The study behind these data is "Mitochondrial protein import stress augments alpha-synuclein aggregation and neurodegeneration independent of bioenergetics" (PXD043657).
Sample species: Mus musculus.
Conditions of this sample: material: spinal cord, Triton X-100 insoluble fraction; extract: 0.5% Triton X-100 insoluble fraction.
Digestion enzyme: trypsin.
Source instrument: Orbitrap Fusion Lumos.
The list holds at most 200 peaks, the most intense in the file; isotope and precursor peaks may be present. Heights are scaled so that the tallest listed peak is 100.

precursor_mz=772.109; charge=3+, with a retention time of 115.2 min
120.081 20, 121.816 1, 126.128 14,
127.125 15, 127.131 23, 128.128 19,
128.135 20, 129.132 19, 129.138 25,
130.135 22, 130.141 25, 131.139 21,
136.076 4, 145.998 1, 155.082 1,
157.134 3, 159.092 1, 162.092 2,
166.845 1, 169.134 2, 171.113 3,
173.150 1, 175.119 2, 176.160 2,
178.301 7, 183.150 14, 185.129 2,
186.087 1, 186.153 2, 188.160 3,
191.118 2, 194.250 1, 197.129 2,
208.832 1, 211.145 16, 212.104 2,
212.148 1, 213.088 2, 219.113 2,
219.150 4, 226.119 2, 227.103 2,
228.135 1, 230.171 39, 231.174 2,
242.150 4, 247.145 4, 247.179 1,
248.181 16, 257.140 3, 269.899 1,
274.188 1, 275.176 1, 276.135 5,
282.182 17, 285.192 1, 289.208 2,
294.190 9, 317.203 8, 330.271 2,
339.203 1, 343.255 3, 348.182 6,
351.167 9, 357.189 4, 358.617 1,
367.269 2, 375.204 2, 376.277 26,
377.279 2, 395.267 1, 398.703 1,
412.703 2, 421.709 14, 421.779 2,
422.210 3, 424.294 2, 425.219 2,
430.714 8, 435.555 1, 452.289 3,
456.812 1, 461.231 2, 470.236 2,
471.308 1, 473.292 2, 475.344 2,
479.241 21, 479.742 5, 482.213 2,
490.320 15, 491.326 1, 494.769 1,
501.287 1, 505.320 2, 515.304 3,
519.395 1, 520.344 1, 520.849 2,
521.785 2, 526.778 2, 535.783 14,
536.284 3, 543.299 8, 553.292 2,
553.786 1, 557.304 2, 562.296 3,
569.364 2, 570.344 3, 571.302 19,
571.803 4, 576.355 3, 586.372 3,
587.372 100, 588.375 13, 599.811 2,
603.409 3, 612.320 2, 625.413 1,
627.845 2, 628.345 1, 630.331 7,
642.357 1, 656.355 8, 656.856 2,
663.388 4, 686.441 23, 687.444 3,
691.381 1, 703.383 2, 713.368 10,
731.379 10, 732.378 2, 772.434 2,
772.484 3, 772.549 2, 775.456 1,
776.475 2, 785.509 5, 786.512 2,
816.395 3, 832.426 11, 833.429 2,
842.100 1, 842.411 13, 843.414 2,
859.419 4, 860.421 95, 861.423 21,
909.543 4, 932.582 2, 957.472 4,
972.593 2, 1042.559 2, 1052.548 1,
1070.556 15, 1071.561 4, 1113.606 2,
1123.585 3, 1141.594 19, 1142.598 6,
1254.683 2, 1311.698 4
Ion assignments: 376.277: y1+ +K(tmt), 490.320: y2+ +N, 587.372: y3+ +P, 294.190: y3++, 686.441: y4+ +V, 785.509: y5+ +V, 932.582: y6+ +F, 317.203: b1+ +(tmt)-S, 543.299: b3+ +PE, 630.331: b4+ +S, 731.379: b5+ +T, 860.421: b6+ +E, 957.472: b7+ +P, 1070.556: b8+ +L, 1141.594: b9+ +A, 1254.683: b10+ +L, 1311.698: b11+ +G, 473.292: y2-NH3+, 569.364: y3-H2O+, 570.344: y3-NH3+, 612.320: b4-H2O+, 713.368: b5-H2O+, 842.411: b6-H2O+, 1052.548: b8-H2O+, 1123.585: b9-H2O+, 289.208: a1+, 515.304: a3+, 703.383: a5+, 832.426: a6+, 1042.559: a8+, 1113.606: a9+, 157.134: int. LA-CO, 169.134: int. VP-CO, 171.113: int. LG, 183.150: int. PL-CO, 185.129: int. LA, 191.118: int. AF-CO, 197.129: int. VP, 211.145: int. PL, 212.104: int. PN, 219.113: int. AF, 219.150: int. FV-CO, 227.103: int. PE, 242.150: int. ALG, 247.145: int. FV, 276.135: int. GAF, 282.182: int. PLA, 375.204: int. GAFV, 395.267: int. PLAL, 452.289: int. PLALG, 120.081: immonium F, 230.171: intact tag, 126.128: reporter ion, 127.125: reporter ion, 127.131: reporter ion, 128.128: reporter ion, 128.135: reporter ion, 129.132: reporter ion, 129.138: reporter ion, 130.135: reporter ion, 130.141: reporter ion, 131.139: reporter ion, 212.148: int. PL isotope, 231.174: intact tag isotope, 377.279: y1+ isotope, 491.326: y2+ isotope, 588.375: y3+ isotope, 687.444: y4+ isotope, 732.378: b5+ isotope, 786.512: y5+ isotope, 833.429: a6+ isotope, 843.414: b6-H2O+ isotope, 861.423: b6+ isotope, 1071.561: b8+ isotope, 1142.598: b9+ isotope
Top candidate: (tmt)-SPESTEPLALGAFVVPNK(tmt) (confidence 99%)
Modifications: a TMT 6/10/11-plex tag on the N-terminus and a TMT 6/10/11-plex tag on K18
Molecular formula: C100[13C]8H174N22[15N]2O31
Monoisotopic mass: 2313.2986 Da
Bonds covered: 16 of 17
From protein: Nuclease EXOG, mitochondrial (Exog, Q8C163)
Location: 237-254
Species: Mus musculus
Order taken from the database: P2-E3